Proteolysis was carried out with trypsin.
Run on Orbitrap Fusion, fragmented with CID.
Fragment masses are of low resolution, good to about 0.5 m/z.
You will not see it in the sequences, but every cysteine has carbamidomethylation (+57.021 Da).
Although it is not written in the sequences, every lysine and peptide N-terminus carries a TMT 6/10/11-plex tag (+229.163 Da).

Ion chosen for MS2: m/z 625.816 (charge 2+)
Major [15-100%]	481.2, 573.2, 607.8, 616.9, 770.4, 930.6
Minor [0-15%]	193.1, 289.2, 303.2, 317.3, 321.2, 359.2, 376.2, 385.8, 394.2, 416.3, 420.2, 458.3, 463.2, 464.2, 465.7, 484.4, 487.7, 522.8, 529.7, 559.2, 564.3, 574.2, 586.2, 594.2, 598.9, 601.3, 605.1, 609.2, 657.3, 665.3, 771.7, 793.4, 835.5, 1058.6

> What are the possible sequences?
EVQALCQSS
Conf.: secure, 99%
Alternatives: nothing close

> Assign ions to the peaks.
193.1,y2
303.2,y3-H2O
321.2,y3
359.2,b1
458.3,b2
463.2,y4-H2O
481.2,y4
586.2,b3
594.2,y5
616.9,parent-H2O^2
657.3,b4
665.3,y6
770.4,b5
793.4,y7
930.6,b6
1058.6,b7

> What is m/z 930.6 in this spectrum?
The ion observed at m/z 930.6 is b6. It represents the first 6 residues (EVQALC), charge 1+.

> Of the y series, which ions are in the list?
y2, y3, y4, y5, y6 and y7.

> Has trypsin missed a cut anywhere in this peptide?
None.